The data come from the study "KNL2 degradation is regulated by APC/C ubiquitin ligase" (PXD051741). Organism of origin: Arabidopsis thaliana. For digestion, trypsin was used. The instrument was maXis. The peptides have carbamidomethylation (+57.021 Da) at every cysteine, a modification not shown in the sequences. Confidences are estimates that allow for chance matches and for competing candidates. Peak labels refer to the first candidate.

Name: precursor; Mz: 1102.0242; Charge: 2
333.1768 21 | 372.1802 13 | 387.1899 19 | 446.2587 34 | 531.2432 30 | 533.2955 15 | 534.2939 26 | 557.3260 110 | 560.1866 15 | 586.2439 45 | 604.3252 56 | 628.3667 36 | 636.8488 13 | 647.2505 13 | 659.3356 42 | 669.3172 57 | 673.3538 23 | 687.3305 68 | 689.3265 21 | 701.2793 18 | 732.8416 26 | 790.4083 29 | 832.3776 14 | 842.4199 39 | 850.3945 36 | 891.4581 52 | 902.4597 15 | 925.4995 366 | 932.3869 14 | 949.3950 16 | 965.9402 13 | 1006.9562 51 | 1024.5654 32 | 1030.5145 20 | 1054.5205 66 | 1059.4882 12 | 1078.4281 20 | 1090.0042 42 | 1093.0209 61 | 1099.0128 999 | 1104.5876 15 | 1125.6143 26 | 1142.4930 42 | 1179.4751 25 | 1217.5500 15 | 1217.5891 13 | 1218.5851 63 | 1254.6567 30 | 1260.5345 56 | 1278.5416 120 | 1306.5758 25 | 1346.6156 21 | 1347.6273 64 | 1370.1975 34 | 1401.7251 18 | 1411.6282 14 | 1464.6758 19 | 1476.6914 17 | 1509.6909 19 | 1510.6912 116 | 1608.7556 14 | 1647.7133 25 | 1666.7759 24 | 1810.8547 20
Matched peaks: y5 at 557.3260; y6 +A at 628.3667; y9 +PEA at 925.4995; y10 +V at 1024.5654; y11 +T at 1125.6143; y12 +E at 1254.6567; y13 +F at 1401.7251; b7 at 586.2439; b8 +D at 701.2793; b10 +TF at 949.3950; b11 +E at 1078.4281; b12 +T at 1179.4751; b13 +V at 1278.5416; b13-H2O at 1260.5345; precursor-H2O^2 at 1093.0209; internal GLDT at 387.1899
Putative peptide: N(+0.98)GGGEGLDTFETVPEAAPAELK
Estimated probability: 80%
Other possibilities: -
Neutral mass: 2202.034 Da